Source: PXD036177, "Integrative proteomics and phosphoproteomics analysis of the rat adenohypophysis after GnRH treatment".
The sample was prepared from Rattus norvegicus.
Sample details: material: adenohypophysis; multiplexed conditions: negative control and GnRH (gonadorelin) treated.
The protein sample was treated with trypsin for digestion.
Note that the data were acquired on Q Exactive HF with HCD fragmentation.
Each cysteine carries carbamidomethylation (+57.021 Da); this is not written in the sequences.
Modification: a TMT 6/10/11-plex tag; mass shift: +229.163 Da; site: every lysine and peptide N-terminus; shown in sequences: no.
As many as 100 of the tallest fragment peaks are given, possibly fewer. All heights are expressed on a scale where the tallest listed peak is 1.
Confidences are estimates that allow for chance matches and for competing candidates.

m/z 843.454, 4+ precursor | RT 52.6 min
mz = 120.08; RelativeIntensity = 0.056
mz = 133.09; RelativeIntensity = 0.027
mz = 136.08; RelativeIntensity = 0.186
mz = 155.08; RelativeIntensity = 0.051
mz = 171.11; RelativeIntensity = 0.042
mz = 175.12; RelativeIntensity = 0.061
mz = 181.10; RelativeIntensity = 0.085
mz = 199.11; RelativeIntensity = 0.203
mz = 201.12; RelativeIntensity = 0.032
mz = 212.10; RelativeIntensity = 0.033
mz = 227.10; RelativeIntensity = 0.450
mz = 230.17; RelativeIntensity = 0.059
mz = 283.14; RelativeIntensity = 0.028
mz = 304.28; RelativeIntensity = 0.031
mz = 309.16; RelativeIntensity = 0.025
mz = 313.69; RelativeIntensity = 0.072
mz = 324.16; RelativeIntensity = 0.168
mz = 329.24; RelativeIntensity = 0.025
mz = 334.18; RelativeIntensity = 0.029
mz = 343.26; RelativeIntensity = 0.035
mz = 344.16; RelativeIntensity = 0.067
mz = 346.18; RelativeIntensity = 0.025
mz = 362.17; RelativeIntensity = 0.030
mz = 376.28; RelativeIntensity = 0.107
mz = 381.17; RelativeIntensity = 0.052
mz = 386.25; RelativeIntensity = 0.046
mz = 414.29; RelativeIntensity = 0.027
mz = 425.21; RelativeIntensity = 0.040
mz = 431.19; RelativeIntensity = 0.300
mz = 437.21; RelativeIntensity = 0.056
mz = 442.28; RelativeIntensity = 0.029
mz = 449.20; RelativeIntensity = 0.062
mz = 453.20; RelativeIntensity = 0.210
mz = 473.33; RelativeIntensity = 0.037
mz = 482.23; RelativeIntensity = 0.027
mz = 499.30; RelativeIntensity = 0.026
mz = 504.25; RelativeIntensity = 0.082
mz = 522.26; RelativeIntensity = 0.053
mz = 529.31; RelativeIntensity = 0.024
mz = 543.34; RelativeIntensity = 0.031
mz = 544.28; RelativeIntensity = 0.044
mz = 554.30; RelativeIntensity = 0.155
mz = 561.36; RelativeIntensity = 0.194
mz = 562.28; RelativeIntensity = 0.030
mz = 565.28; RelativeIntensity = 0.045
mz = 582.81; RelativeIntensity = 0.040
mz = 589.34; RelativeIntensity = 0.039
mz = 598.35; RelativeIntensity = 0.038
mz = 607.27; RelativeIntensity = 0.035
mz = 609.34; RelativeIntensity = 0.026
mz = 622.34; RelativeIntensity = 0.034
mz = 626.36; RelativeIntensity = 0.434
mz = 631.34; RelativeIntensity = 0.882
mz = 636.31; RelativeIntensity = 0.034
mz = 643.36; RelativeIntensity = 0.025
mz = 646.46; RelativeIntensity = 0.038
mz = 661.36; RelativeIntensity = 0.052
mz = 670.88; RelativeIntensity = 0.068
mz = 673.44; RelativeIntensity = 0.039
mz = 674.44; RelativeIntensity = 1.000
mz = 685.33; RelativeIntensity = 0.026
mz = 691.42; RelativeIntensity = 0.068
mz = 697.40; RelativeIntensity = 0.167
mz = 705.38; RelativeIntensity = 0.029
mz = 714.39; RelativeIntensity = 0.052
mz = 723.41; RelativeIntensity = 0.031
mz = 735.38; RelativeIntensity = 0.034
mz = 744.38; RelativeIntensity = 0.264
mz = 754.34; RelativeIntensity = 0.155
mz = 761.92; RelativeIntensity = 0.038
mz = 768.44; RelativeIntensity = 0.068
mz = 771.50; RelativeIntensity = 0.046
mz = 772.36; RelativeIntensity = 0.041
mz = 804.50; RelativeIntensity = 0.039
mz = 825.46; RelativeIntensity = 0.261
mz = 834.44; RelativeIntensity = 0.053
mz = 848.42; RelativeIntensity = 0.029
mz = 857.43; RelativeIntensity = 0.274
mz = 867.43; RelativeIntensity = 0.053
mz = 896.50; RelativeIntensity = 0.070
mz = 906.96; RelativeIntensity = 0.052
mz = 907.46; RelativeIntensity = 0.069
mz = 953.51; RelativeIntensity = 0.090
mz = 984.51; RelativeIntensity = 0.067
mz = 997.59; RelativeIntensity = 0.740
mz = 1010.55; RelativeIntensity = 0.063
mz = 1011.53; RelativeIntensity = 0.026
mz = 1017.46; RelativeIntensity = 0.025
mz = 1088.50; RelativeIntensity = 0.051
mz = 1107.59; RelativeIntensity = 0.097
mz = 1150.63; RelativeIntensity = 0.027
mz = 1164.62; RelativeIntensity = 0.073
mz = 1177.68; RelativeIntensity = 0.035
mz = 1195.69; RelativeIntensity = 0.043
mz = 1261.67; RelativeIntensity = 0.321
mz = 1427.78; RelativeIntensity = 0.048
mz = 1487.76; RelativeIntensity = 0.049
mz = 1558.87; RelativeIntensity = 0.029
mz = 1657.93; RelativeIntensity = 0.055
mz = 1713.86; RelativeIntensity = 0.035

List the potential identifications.
LAFLPPEPTYSLVPEPEPGPGGAGAAPSGPLR
Confidence in the match: near certain

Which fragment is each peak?
mz,ion
120.08,imm F
136.08,imm Y
155.08,int PG
171.11,int PT-28
175.12,y1
181.10,int PT-18
199.11,int PT
201.12,int SL
212.10,int GPG
227.10,int PE
230.17,cleaved tag
283.14,int PGGA
309.16,int PGPG
313.69,y6^2
324.16,int PPE
343.26,b1
344.16,int PTY-18
362.17,int PTY
414.29,b2
425.21,int PEPT
437.21,int PGPGGA
442.28,y4
449.20,int PTYS
453.20,int PEPE
522.26,int PPEPT
529.31,y5
554.30,y13^2
561.36,b3
582.81,y14^2
607.27,int PEPEPG
609.34,y6-17
622.34,y15-18^2
626.36,y6
631.34,y15^2
661.36,int PTYSLV
674.44,b4
697.40,y7
735.38,y17-18^2
744.38,y17^2
768.44,y8
771.50,b5
825.46,y9
848.42,y19-18^2
857.43,y19^2
896.50,y10
906.96,y20^2
907.46,y20^2+i
953.51,y11
997.59,b7
1010.55,y12
1107.59,y13
1164.62,y14
1177.68,b9-18
1195.69,b9
1261.67,y15
1427.78,b11-18
1487.76,y17
1558.87,b12
1657.93,b13
1713.86,y19

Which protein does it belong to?
Alpha/beta hydrolase domain-containing protein 17A (Abhd17a, Q5XIJ5), residues 26 to 57.

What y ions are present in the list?
y1, y4, y5, y6, y7, y8, y9, y10, y11, y12, y13, y14, y15, y17, y19 and y20.